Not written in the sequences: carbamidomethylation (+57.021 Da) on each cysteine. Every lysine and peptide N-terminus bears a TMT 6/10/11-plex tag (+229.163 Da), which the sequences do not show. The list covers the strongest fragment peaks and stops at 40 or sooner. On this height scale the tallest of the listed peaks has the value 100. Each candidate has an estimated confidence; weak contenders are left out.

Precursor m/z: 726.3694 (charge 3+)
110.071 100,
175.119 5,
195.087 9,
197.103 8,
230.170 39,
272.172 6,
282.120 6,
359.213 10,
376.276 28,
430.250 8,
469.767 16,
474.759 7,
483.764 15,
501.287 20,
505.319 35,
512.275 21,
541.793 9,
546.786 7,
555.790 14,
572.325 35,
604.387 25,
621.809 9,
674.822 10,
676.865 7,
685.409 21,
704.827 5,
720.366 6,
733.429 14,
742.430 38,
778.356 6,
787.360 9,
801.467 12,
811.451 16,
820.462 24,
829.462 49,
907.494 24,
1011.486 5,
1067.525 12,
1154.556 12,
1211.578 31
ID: EAAALGSHGSCSSEVEK
Match probability: 99%
Lower-ranked matches: none in contention
Modifications: only the fixed ones
Formula: C84[13C]8H151N23[15N]2O33S
Explained intensity: 90%
Cleavages seen: 16 of 16
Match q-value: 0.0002
Source protein: V-type proton ATPase subunit G (Atp6v1g1, B2GUV5)
Residues whose order the peaks leave open: none
Matched peaks:
mz,ion
110.07,immonium H
829.46,b7
230.17,tag ion
742.43,b6
505.32,y2
572.33,b4
1211.58,y9
376.28,y1
604.39,y3
907.49,y6
820.46,y5
685.41,b5
512.28,b9²⁺
501.29,b3
811.45,b7-H2O
483.76,b8²⁺
733.43,y4
555.79,b10²⁺
1067.53,y7
801.47,a7
1154.56,y8
359.21,b1
674.82,y10²⁺
787.36,b14²⁺
195.09,internal-HG
430.25,b2
474.76,b8-H2O²⁺
546.79,b10-H2O²⁺
282.12,internal-GSH
778.36,b14-H2O²⁺
720.37,precursor-H2O³⁺

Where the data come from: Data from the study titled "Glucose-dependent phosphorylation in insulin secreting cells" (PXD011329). The sample comes from Rattus norvegicus. Experimental condition: strain: INS-1E; material: cell lysate; medium: Krebs-Ringer bicarbonate HEPES buffer; extract: TiO2 phosphopeptide-enriched; multiplexed conditions: high glucose 16.7 mM and low glucose 2.5 mM at 5, 30 and 60 min. Peptides were produced with trypsin as the protease. Mass spectrometer: LTQ Orbitrap Elite.